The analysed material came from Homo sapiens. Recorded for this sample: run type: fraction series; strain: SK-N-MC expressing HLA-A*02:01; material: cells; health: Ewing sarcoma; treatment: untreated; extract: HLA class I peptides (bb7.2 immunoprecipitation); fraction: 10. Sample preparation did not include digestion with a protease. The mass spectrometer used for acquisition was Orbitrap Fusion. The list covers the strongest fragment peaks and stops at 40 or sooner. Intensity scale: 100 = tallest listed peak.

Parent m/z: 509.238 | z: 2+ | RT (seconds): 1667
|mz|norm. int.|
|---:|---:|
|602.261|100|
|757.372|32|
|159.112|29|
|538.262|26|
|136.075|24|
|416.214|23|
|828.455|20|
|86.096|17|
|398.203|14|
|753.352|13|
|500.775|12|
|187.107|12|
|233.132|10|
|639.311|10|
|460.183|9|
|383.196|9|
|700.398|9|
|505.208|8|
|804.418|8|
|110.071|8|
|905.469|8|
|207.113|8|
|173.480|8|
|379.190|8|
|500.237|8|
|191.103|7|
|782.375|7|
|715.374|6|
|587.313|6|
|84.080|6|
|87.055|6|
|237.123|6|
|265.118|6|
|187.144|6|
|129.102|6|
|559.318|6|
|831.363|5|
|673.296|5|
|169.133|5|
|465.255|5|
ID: SVGTAPPNM(ox)GA
Confidence in the match: 0.90
Molecular formula: C41H68N12O16S
Theoretical neutral mass: 1016.4597 Da
Bond coverage: 4 of 10
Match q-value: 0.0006
Species: Homo sapiens
Measured neutral mass: 1016.461 Da
Annotated peaks: 505.208 y5; 602.261 y6 +P; 673.296 y7 +A; 831.363 y9 +GT; 187.107 b2 +SV; 416.214 b5 +GTA; 538.262 y6-CH4SO; 398.203 b5-H2O; 159.112 a2; 500.237 parent-H2O++; 87.055 immonium N